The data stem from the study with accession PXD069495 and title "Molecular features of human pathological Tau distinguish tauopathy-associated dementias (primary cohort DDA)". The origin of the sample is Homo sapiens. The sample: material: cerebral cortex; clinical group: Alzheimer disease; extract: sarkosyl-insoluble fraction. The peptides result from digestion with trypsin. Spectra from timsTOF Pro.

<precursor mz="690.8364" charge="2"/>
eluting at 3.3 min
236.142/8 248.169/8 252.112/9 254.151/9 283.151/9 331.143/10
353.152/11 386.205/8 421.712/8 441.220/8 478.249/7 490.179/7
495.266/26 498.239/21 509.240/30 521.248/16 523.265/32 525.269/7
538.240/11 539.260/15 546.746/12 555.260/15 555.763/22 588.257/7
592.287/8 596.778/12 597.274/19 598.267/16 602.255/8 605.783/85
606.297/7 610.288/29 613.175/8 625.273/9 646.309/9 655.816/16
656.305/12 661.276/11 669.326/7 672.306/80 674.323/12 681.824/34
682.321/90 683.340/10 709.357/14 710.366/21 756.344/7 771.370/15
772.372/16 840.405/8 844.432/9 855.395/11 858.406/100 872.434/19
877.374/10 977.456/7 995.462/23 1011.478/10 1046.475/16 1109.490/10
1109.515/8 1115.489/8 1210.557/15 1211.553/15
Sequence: AVTNHSVYC(pam)STK
P(correct): 0.99
Lower-ranked matches: n/a
Modifications: propionamide on C9 | Elemental formula: C58H93N17O20S | Matched intensity: 70% | Cleavages seen: 8 of 11 | From protein: L-xylulose reductase (DCXR, Q7Z4W1) | Position in protein: 142-153 | Protein's organism: Homo sapiens | Neutral mass: 1379.658 Da | Order not fixed by the main ion series: A1-V2, S10-K12
Fragment annotation: 252.112 -> internal NH | 254.151 -> b3-H2O+ | 386.205 -> b4+ | 495.266 -> a5+ | 498.239 -> y8++ | 509.240 -> y4+ | 523.265 -> b5+ | 546.746 -> y9-NH3++ | 555.260 -> y9++ | 592.287 -> b6-H2O+ | 596.778 -> y10-H2O++ | 597.274 -> y10-NH3++ | 605.783 -> y10++ | 610.288 -> b6+ | 646.309 -> y11-H2O++ | 672.306 -> y5+ | 681.824 -> p-H2O++ | 682.321 -> p-NH3++ | 709.357 -> b7+ | 771.370 -> y6+ | 840.405 -> y7-H2O+ | 844.432 -> a8+ | 855.395 -> b8-NH3+ | 858.406 -> y7+ | 872.434 -> b8+ | 977.456 -> y8-H2O+ | 995.462 -> y8+ | 1046.475 -> b9+ | 1109.515 -> y9+ | 1115.489 -> b10-H2O+ | 1210.557 -> y10+ | 1211.553 -> y10+ M+1